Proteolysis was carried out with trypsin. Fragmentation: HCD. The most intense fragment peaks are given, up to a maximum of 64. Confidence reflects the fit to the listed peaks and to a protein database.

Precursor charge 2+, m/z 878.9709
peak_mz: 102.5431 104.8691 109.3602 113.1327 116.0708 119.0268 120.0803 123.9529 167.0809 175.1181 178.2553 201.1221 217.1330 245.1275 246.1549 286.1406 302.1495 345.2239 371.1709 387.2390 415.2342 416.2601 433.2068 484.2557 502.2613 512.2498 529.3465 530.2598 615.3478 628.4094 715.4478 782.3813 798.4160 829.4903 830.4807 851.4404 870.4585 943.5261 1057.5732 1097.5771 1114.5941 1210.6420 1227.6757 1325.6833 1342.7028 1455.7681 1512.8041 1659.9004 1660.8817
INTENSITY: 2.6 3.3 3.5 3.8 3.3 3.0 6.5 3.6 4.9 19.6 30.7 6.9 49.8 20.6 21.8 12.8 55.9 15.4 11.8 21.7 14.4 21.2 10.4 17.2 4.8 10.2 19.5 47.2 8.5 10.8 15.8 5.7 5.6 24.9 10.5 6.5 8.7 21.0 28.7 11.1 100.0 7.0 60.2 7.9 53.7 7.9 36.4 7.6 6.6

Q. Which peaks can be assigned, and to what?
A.
F immonium: 120.0803
y1+: 175.1181
a2+: 217.1330
b2+: 245.1275
y2+: 246.1549
internal-GLD: 286.1406
b3+: 302.1495
y3+: 345.2239
a4+: 387.2390
b4+: 415.2342
y4+: 416.2601
internal-FGLD: 433.2068
a5+: 502.2613
b5-H2O+: 512.2498
y5+: 529.3465
b5+: 530.2598
y6+: 628.4094
y7+: 715.4478
y8+: 829.4903
parent-NH3++: 870.4585
y9+: 943.5261
y10+: 1057.5732
y11-NH3+: 1097.5771
y11+: 1114.5941
y12-NH3+: 1210.6420
y12+: 1227.6757
y13-NH3+: 1325.6833
y13+: 1342.7028
y14+: 1455.7681
y15+: 1512.8041

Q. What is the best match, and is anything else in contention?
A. PFGLDLGNNNSVLAVAR
Certainty: 99%

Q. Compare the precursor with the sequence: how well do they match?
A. theoretical_mz=878.9707; error=+0.3 ppm.

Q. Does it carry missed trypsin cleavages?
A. No.